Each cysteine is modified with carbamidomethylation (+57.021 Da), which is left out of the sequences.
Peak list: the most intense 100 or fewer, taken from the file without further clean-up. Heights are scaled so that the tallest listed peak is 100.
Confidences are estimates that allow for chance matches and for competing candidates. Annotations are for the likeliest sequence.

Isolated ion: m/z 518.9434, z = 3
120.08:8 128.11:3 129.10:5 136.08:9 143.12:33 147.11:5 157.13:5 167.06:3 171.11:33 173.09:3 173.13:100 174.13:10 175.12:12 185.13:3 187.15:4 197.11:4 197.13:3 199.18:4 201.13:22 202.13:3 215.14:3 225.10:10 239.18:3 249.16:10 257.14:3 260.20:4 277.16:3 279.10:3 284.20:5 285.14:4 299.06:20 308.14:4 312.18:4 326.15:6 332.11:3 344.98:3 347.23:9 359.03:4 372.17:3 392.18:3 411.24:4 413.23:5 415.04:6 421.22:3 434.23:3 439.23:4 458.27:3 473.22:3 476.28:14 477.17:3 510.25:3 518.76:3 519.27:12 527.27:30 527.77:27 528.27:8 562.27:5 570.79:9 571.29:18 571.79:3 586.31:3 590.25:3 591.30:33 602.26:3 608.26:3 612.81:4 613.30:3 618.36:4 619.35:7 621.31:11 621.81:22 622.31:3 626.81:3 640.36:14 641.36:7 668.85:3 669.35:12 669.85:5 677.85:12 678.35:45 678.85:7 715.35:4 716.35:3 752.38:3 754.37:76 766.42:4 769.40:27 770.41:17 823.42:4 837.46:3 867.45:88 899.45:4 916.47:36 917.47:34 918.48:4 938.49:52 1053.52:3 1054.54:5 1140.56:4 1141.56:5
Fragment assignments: 120.08 is imm F; 173.13 is a2; 174.13 is a2 isotope; 175.12 is y1; 201.13 is b2; 202.13 is b2 isotope; 308.14 is int TSH-18; 312.18 is y2; 326.15 is int TSH; 372.17 is int SHF; 413.23 is y3; 439.23 is int LTSH; 473.22 is int TSHF; 510.25 is y4-17; 527.27 is y4; 528.27 is y4 isotope; 562.27 is y9-17^2; 570.79 is y9^2; 621.31 is y10^2; 640.36 is y5; 641.36 is y5 isotope; 668.85 is y11-18^2; 677.85 is y11^2; 769.40 is y6; 770.41 is y6 isotope; 899.45 is y7-17; 916.47 is y7; 917.47 is y7 isotope; 918.48 is y7 2nd isotope; 1053.52 is y8; 1140.56 is y9; 1141.56 is y9 isotope
Suggested sequence: SLLTSHFEINTHR
Chance of being right: 99%
Alternative assignments: none in contention
Modified residues: none
Molecular formula: C68H107N21O21
Cleavages seen: 11 of 12
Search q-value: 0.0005
Measured neutral mass: 1553.808 Da
Order not shown by the fragments: S1-L2

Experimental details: Protease for the digest: trypsin. Spectra from Orbitrap Fusion Lumos, fragmentation method HCD.